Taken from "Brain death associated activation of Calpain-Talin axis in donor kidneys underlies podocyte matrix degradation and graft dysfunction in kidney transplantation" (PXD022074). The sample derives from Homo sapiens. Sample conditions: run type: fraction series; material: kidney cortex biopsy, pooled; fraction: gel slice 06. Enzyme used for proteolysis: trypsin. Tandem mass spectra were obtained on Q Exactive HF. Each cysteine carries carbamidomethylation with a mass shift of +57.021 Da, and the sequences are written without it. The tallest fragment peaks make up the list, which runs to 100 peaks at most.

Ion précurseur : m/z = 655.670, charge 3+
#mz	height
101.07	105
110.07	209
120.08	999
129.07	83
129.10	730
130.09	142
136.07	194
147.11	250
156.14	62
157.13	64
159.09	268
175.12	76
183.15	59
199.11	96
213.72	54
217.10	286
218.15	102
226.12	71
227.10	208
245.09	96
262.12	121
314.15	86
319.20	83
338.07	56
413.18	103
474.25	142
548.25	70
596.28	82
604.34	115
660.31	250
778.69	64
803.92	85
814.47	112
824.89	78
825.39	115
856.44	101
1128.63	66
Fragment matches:
147.11 y1
218.15 y2
319.20 y3
604.34 y5
814.47 y7
1128.63 y10
803.92 y13 2+
262.12 b2
129.10 y1-H2O
130.09 y1-NH3
245.09 b2-NH3
199.11 internal PE-CO
227.10 internal PE
413.18 internal PEW
120.08 immonium F
136.07 immonium Y
159.09 immonium W
Match: FNPEWYKGEPIWVTAK, confident
Molecular formula: C96H133N21O24
Explained intensity: 64%
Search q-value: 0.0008
Measured neutral mass: 1963.988 Da
Order not shown by the fragments: F1-N2, E4-Y6, K7-E9, P10-I11, W12-V13